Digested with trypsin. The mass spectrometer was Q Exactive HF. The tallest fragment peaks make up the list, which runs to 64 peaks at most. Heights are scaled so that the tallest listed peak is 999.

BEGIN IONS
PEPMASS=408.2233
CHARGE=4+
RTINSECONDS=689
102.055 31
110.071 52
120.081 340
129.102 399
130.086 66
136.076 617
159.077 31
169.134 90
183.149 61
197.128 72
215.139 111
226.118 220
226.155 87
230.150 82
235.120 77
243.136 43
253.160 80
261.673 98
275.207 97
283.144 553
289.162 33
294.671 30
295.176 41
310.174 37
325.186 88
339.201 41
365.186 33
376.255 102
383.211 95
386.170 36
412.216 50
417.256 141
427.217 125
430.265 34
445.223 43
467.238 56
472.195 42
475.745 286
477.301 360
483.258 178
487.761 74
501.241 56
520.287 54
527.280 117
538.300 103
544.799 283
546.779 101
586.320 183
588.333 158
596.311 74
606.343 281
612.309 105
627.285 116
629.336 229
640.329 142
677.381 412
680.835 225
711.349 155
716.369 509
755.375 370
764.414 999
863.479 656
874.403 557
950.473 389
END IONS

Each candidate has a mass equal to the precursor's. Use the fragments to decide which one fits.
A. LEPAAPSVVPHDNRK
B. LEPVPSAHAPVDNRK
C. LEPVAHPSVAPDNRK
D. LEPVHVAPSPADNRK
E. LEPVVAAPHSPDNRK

Choose E, LEPVVAAPHSPDNRK. For the b and y ions, the match counts are 3 for A, 3 for B, 4 for C, 3 for D and 9 for E.

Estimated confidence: firm
Fragment assignments:
ion	m/z
y3	417.256
y5	629.336
y6	716.369
y7^2	427.217
y8	950.473
y8^2	475.745
y10^2	546.779
y11^2	596.311
b2	243.136
y1-H2O	129.102
y1-NH3	130.086
y5-NH3	612.309
a2	215.139
int VAAP	339.201
imm. E	102.055
imm. H	110.071
Likely interfering peptide: YFPKPQVSAETTKK [z=4] - y2 275.207, y3 376.255, y4 477.301, y5 606.343, y6 677.381, y7 764.414, y8 863.479